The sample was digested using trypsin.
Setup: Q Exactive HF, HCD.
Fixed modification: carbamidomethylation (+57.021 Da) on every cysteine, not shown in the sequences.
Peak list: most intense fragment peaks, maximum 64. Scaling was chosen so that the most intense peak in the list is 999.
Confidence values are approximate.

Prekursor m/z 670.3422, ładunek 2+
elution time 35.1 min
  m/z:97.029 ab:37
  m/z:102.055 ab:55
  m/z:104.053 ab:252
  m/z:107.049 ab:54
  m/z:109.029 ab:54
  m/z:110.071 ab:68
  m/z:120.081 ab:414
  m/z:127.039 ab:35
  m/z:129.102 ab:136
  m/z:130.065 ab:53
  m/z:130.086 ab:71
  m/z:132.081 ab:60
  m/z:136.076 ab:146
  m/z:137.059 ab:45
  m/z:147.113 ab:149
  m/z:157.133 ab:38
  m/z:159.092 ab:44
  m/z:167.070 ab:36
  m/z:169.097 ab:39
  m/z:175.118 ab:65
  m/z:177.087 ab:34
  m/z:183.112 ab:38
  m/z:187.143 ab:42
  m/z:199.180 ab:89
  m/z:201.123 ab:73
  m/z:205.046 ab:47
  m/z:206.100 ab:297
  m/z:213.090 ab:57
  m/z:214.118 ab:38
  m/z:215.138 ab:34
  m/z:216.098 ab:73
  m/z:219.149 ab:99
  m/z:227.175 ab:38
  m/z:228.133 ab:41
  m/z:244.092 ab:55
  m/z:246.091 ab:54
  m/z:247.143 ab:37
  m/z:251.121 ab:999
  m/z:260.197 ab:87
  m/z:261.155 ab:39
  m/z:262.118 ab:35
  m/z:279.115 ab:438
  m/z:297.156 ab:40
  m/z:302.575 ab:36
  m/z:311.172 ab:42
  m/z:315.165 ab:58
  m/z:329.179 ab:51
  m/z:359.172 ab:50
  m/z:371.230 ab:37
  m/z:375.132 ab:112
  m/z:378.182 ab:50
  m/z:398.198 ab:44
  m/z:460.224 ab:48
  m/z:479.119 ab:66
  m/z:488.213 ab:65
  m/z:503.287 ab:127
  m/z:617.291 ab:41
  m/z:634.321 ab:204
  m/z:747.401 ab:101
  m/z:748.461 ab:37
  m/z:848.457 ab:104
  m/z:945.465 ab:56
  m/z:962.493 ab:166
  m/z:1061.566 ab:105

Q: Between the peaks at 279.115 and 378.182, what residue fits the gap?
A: The difference is 99.067, which corresponds to valine (V), residue mass 99.068.

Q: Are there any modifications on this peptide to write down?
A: None.

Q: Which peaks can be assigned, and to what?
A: 251.121 a2; 279.115 b2; 120.081 imm. F; 104.053 imm. M; 634.321 y5; 962.493 y8; 147.113 y1; 129.102 y1-H2O; 503.287 y4; 375.132 int(MNE); 1061.566 y9; 848.457 y7; 747.401 y6; 219.149 int(FV-CO); 260.197 y2; 216.098 int(NT); 130.086 y1-NH3; 488.213 int(IMNE); 315.165 int(VNT); 945.465 y8-NH3; 244.092 int(NE); 102.055 imm. E; 246.091 int(MN); 329.179 int(NTI); 359.172 int(IMN); 378.182 b3; 460.224 int(NTIM); 187.143 int(TI-CO); 311.172 int(NTI-H2O); 617.291 y5-NH3; 297.156 int(VNT-H2O); 214.118 int(VN); 247.143 int(FV); 371.230 y3-H2O; 215.138 int(TI)

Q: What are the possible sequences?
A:
#1 MFVNTIMNEIK: confident, 99%

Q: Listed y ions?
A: y1, y2, y4, y5, y6, y7, y8 and y9.

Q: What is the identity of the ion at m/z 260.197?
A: m/z 260.197 corresponds to y2, i.e. the last 2 residues (IK), charge 1+.